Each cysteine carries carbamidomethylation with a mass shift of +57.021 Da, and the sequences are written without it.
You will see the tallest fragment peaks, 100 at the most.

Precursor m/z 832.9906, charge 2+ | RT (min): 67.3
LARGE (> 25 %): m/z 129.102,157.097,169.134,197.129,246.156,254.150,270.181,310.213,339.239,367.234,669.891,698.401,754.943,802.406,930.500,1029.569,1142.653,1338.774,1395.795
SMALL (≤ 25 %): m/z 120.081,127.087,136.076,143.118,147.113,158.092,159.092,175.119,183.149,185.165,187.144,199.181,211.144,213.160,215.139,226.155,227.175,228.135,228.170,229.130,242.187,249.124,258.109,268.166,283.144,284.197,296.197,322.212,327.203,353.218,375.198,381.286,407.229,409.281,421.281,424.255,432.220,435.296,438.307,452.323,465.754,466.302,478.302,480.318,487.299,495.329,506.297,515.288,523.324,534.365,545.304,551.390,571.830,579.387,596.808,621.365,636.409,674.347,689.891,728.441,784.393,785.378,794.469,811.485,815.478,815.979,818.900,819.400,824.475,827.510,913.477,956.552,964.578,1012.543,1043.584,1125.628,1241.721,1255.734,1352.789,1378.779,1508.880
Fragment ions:
175.119,y(1)
246.156,y(2)
375.198,y(3)
432.220,y(4)
545.304,y(5)
674.347,y(6)
802.406,y(7)
930.500,y(8)
465.754,y(8)++
1029.569,y(9)
515.288,y(9)++
1142.653,y(10)
571.830,y(10)++
1241.721,y(11)
621.365,y(11)++
1338.774,y(12)
669.891,y(12)++
1395.795,y(13)
698.401,y(13)++
1508.880,y(14)
754.943,y(14)++
157.097,b(1)
270.181,b(2)
327.203,b(3)
424.255,b(4)
523.324,b(5)
636.409,b(6)
158.092,y(1)-NH3
229.130,y(2)-NH3
784.393,y(7)-H2O
785.378,y(7)-NH3
913.477,y(8)-NH3
1012.543,y(9)-NH3
1125.628,y(10)-NH3
1378.779,y(13)-NH3
689.891,y(13)-NH3++
129.102,a(1)
242.187,a(2)
495.329,a(5)
824.475,precursor-NH3++
169.134,internal PV-CO
185.165,internal VL-CO
197.129,internal PV
213.160,internal VL
228.170,internal VK
254.150,internal GPV
258.109,internal QE
268.166,internal LGP
310.213,internal PVL
367.234,internal LGPV
409.281,internal PVLV
Putative peptide: (+43.01)-LLGPVLVKQELGEAR - 99%
Modified residues: carbamylation on the N-terminus
Elemental formula: C74H129N21O22
Error: +2.7 ppm
Intensity explained: 74%
Cleavages seen: 14 of 14
Protein: Prefoldin subunit 6 (PFDN6, O15212)
Observed mass: 1663.967 Da

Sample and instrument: Sample organism: Homo sapiens. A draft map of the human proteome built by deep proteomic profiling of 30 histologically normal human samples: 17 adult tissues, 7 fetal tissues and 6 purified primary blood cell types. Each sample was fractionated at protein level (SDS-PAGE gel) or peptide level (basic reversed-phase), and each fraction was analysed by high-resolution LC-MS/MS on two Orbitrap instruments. Conditions of this sample: clinical group: histologically normal; time: adult; material: natural killer cells; extract: basic reversed-phase peptide fractionation; method: basic reversed-phase fractionation, LTQ Orbitrap Elite; fraction: 24. Cleaved with trypsin. Dissociation method: HCD.